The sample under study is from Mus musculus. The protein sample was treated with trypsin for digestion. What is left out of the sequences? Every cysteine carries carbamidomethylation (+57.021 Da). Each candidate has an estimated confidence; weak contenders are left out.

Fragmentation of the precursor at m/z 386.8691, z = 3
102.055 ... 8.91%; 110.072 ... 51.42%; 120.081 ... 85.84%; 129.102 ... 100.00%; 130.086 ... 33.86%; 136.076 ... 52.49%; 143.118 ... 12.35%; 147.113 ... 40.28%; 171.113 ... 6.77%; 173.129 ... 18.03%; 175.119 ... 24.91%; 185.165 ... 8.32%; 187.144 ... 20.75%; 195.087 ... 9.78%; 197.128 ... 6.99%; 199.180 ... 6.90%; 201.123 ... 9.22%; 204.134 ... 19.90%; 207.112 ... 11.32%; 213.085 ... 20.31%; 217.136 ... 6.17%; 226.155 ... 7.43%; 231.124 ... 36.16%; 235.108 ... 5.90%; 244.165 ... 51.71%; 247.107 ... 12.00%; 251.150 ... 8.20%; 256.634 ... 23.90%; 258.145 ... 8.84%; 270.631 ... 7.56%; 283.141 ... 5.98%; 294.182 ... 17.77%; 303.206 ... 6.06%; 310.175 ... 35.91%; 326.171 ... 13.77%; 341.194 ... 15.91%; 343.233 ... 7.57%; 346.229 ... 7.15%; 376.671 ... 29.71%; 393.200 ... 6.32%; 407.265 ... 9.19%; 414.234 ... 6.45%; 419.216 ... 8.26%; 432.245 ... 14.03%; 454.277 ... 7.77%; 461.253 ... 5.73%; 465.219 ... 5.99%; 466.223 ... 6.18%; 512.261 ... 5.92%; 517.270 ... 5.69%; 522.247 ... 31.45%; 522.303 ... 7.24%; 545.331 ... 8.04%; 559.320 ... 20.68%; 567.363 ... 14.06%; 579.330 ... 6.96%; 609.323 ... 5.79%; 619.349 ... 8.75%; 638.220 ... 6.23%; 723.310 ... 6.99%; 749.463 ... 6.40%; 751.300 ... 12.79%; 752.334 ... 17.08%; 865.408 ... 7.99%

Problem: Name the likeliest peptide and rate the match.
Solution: (-17.03)-QYKHPDIFK
Assignment confidence: 95%

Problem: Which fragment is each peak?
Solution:
* 129.102 = y(1)-H2O
* 120.081 = immonium F
* 136.076 = immonium Y
* 110.072 = immonium H
* 147.113 = y(1)
* 310.175 = y(5)^2
* 130.086 = y(1)-NH3
* 522.247 = b(4)-H2O
* 376.671 = b(6)^2
* 213.085 = int PD
* 204.134 = y(3)^2
* 294.182 = y(2)
* 752.334 = b(6)
* 326.171 = int PDI
* 247.107 = a(2)
* 407.265 = y(3)
* 619.349 = y(5)
* 270.631 = b(4)^2

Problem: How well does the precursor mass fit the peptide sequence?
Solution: That is an error of -1.3 ppm, since the calculated m/z is 386.8696.

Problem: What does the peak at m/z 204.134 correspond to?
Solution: m/z 204.134 = y(3)^2; the last 3 residues (IFK), charge 2+.

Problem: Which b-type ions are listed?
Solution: b4 and b6.